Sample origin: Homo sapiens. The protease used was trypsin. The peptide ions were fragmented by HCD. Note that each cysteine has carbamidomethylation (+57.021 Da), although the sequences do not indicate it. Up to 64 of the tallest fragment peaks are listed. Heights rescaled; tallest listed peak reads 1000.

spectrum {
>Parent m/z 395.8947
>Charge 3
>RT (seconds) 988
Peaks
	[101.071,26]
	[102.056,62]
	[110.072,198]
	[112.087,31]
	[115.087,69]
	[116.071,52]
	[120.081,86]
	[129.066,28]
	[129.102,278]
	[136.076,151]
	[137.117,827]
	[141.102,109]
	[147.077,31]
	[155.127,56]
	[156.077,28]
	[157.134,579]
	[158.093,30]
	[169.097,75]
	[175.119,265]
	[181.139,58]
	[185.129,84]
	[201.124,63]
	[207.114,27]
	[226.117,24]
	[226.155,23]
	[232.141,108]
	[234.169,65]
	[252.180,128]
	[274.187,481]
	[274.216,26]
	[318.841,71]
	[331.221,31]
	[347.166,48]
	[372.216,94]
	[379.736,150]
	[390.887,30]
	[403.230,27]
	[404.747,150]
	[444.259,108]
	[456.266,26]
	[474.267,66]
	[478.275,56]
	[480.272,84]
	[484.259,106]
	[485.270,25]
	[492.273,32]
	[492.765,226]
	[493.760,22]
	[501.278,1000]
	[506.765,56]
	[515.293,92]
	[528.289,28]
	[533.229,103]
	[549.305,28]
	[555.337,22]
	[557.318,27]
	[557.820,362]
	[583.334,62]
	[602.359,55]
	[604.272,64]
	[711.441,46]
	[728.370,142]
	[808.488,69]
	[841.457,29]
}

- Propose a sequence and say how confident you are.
  ALNERKAEVR, 0.99

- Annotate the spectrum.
  175.119 y1; 274.187 y2; 403.230 y3; 474.267 y4; 602.359 y5; 379.736 y6++; 444.259 y7++; 501.278 y8++; 557.820 y9++; 372.216 y9+++; 185.129 b2; 158.093 y1-NH3; 492.273 y8-H2O++; 492.765 y8-NH3++; 549.305 y9-NH3++; 157.134 a2; 528.289 NERK internal; 102.056 immonium E; 112.087 immonium R-NH3